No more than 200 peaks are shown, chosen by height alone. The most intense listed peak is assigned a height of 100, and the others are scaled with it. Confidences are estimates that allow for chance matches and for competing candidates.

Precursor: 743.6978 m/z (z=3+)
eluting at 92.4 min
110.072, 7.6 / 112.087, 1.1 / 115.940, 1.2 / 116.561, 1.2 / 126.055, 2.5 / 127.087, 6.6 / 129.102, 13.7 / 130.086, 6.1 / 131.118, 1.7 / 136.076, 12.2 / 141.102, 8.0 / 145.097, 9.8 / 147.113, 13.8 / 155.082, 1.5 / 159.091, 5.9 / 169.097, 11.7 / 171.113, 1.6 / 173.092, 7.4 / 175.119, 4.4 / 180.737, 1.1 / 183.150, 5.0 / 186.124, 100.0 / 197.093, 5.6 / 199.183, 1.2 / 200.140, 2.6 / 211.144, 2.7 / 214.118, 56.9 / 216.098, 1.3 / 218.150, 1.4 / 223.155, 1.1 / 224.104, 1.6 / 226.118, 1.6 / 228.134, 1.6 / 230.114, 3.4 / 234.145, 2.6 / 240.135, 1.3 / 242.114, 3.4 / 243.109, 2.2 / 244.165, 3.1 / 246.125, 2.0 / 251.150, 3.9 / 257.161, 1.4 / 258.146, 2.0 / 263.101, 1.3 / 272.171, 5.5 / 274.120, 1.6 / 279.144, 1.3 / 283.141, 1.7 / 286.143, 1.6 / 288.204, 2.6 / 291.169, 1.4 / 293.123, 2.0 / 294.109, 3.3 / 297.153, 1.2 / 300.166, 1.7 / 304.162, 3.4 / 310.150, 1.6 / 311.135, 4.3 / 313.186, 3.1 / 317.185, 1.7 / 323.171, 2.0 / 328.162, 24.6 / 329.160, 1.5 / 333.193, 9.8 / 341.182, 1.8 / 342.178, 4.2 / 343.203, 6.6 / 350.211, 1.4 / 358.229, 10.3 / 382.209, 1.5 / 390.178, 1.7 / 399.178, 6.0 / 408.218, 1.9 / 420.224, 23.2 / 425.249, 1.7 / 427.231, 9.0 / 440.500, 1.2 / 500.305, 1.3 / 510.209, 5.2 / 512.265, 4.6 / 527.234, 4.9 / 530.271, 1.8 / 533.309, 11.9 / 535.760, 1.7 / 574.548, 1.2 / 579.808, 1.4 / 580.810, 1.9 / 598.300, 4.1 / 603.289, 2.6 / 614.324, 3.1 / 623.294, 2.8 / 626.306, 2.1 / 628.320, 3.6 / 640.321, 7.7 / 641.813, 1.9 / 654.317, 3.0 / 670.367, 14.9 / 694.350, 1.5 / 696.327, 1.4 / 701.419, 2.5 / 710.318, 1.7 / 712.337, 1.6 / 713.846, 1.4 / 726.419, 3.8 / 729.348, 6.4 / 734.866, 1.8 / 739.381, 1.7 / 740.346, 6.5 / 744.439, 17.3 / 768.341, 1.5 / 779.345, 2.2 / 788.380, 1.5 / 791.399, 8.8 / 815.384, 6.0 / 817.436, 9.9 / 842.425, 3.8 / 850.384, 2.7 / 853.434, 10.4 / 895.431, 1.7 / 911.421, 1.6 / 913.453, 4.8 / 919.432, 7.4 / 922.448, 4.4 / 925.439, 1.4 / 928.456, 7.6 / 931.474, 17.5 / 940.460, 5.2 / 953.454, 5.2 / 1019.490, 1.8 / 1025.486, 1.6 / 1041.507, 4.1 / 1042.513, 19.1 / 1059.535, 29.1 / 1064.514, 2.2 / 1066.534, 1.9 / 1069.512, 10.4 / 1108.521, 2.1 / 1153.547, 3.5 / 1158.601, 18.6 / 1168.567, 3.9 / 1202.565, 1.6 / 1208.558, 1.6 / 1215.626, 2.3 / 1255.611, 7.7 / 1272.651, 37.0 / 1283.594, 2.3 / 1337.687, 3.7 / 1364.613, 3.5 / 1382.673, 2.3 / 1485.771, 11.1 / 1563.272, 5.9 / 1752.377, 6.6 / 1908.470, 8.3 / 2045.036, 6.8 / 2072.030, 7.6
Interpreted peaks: [(147.113, "y(1) +K"), (234.145, "y(2) +S"), (779.345, "y(7)"), (390.178, "y(7)++"), (850.384, "y(8) +A"), (1064.514, "y(10) +TL"), (173.092, "b(2) +TA"), (230.114, "b(3) +G"), (129.102, "y(1)-H2O"), (130.086, "y(1)-NH3"), (274.120, "y(5)-NH3++"), (155.082, "b(2)-H2O"), (145.097, "a(2)"), (110.072, "imm H"), (136.076, "imm Y")]
Putative IDs:
#1 TAGYYPLVHYTLASQNTDSK [90%]
Calculated monoisotopic mass: 2228.0750 Da
Share of listed intensity explained: 10%
Cleavages seen: 7 of 19
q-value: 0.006
Protein match: 5'-nucleotidase domain-containing protein 1 (Nt5dc1, A0A9K3Y748)
Position in protein: 438-457
Taxon: Rattus norvegicus
Measured neutral mass: 2228.072 Da
Looks chimeric with: NVNVQNFHISWK, charge 2, m/z 743.38; its peaks: b(2) 214.118, b(3) 328.162, y(2) 333.193, y(3) 420.224, b(4) 427.231, y(4) 533.309, y(5) 670.367, y(6) 817.436, y(7) 931.474, b(8) 953.454, y(8) 1059.535, y(9) 1158.601, y(10) 1272.651

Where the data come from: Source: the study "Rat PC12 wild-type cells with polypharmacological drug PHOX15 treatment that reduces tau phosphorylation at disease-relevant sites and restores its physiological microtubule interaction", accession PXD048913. Species of origin: Rattus norvegicus. Enzyme: trypsin. Acquisition instrument: Q Exactive.